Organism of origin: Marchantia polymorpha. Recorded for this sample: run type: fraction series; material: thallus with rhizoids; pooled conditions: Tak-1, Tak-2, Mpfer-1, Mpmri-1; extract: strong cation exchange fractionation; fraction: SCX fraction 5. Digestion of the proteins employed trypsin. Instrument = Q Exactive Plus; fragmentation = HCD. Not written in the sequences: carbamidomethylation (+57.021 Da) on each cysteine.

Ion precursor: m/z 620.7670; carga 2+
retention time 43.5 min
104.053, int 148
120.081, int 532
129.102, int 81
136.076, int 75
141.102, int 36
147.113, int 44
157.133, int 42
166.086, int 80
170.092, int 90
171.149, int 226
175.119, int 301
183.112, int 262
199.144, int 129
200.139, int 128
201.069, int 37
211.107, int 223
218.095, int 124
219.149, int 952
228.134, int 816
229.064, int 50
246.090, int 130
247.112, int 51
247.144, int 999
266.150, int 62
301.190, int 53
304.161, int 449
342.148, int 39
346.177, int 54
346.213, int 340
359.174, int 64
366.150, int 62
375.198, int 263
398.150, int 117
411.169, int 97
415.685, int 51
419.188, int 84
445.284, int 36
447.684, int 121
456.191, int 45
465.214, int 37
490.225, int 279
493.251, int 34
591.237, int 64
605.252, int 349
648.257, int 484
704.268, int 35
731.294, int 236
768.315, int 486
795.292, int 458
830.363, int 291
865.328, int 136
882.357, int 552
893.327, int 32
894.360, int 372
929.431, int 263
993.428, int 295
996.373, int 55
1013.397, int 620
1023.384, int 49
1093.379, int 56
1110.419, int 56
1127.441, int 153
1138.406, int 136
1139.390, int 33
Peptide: LNMNYDDAER - secure
Modifications: none
Elemental formula: C50H77N15O20S
Theoretical neutral mass: 1239.5190 Da
Error: +0.4 ppm
Bonds covered: 9 of 9
From protein: Eukaryotic translation initiation factor 3 subunit E (AXG93_3960s1480, A0A176VI58)
Protein positions: 365-374
Protein's organism: Marchantia polymorpha
Stretches of unproven order: none
Ion assignments:
175.119  y1
304.161  y2
375.198  y3
490.225  y4
605.252  y5
768.315  y6
882.357  y7
1013.397  y8
1127.441  y9
228.134  b2
359.174  b3
865.328  y7-NH3
996.373  y8-NH3
1110.419  y9-NH3
211.107  b2-NH3
342.148  b3-NH3
456.191  b4-NH3
200.139  a2
218.095  internal NM-CO
246.090  internal NM
104.053  Imm-M
136.076  Imm-Y